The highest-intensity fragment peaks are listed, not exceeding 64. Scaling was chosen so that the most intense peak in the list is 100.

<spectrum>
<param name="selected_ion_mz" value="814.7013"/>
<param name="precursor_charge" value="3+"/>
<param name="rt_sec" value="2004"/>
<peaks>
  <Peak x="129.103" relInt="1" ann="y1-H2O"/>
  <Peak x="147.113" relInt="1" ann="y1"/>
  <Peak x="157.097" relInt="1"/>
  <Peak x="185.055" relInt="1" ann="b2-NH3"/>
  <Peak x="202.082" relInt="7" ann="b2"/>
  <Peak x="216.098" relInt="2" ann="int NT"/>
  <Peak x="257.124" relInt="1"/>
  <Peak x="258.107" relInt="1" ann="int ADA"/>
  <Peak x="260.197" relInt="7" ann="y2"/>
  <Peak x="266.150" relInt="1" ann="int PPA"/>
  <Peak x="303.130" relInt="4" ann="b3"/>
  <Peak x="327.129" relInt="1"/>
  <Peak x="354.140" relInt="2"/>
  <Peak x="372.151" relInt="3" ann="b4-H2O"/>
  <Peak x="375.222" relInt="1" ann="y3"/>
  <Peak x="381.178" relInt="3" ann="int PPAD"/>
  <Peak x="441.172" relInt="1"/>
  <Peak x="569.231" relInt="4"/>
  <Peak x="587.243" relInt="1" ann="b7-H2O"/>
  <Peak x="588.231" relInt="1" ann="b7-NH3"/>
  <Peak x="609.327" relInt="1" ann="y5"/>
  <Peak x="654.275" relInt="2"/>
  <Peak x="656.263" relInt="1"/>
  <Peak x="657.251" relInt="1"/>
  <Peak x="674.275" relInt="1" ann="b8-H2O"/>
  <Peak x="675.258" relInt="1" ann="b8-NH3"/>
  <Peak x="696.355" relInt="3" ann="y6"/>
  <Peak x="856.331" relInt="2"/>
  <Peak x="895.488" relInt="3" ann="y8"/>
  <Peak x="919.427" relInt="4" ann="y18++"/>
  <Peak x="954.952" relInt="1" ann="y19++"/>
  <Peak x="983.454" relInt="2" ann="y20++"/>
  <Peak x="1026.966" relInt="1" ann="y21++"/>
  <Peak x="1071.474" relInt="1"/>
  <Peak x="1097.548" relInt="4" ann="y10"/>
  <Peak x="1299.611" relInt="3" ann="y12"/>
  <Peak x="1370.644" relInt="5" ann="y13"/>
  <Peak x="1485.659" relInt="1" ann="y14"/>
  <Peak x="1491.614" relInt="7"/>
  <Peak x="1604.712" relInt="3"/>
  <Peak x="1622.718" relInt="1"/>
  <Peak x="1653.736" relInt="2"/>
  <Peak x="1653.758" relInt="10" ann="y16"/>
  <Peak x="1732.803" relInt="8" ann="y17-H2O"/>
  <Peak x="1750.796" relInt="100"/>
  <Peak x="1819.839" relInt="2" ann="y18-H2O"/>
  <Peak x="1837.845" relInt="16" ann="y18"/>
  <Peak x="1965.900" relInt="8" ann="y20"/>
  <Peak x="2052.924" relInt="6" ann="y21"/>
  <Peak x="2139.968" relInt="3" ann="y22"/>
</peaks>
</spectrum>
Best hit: SNTSSGASPPADASDSDAKSYADLK
Reliability: high
Could also be: none close
PTMs: none
Matched intensity: 47%
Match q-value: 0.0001
Neutral mass: 2441.082 Da

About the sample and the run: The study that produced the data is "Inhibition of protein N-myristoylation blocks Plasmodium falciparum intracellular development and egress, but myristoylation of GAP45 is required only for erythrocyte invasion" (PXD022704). The analysed material came from Plasmodium falciparum 3D7. The study tests how inhibiting N-myristoyltransferase with IMP-1002 during schizogony affects protein myristoylation in synchronized blood-stage Plasmodium falciparum. Parasites were metabolically labelled with the myristic acid analogue YnMyr for 11 hours (34 to 45 hours post-invasion) in the presence of IMP-1002 or DMSO. Labelled proteins were click-tagged, enriched on neutravidin and quantified label-free, with 3 biological replicates each injected 3 times. Experimental condition: strain: 3D7; material: schizont-stage parasites (saponin-lysed infected erythrocytes); treatment: vehicle (DMSO); time: 11 hours labelling, 34 to 45 hours post-invasion; medium: RPMI 1640 with Albumax II; extract: YnMyr-labelled proteins, neutravidin enriched. Proteolysis was carried out with trypsin. Spectrometer: Q Exactive.